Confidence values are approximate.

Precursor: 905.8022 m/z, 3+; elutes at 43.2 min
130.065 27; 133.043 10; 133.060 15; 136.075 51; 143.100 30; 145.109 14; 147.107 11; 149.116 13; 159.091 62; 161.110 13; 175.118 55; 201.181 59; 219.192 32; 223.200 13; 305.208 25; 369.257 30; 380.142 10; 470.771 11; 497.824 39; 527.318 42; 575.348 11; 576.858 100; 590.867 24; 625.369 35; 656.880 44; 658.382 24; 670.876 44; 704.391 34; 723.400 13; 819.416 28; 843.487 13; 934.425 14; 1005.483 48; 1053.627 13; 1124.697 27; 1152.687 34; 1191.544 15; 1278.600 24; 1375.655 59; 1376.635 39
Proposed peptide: (itraq8)-K(itraq8)VTGWC(cam)PSWADDESITVR (confidence 99%)
PTMs: an iTRAQ 8-plex tag on the N-terminus, an iTRAQ 8-plex tag on K1 and carbamidomethylation on C6
Calculated mass: 2714.3948 Da
Error: -3.7 ppm
Matched intensity: 40%
Bond coverage: 11 of 17
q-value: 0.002
From protein: Eukaryotic translation initiation factor 2A (X2IYW1)
Protein positions: 126-143
Species: Ctenopharyngodon idella
Precursor neutral mass: 2714.385 Da
Peak identities:
133.043 → immonium C(cam)
159.091 → immonium W
175.118 → y1
369.257 → b1(2+)
497.824 → b4(2+)
575.348 → y5
590.867 → b5(2+)
670.876 → b6(2+)
704.391 → y6
819.416 → y7
1005.483 → y9
1191.544 → y10
1278.600 → y11
1375.655 → y12

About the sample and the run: The protease used was trypsin. Acquisition instrument: Q Exactive.